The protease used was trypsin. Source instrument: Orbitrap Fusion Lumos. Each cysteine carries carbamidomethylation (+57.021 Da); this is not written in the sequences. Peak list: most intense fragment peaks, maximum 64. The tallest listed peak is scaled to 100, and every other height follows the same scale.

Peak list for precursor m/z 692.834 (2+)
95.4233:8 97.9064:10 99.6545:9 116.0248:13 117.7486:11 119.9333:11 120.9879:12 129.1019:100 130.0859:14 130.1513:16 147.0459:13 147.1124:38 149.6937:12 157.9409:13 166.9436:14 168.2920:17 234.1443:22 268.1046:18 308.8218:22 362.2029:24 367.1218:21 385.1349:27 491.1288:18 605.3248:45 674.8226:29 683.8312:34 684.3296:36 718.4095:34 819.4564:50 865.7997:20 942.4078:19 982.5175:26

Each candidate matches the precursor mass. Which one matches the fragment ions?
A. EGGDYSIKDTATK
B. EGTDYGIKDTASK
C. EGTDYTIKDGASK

C. Counting the matched b and y ions gives 1 for A, 4 for B and 7 for C.

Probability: 0.99
Peak labels:
129.1019: y1-H2O
819.4564: y8
605.3248: y6
147.1124: y1
684.3296: precursor-H2O^2+ 13C
718.4095: y7
683.8312: precursor-H2O^2+
385.1349: b4-H2O
982.5175: y9
362.2029: y4
234.1443: y2
130.0859: y1-NH3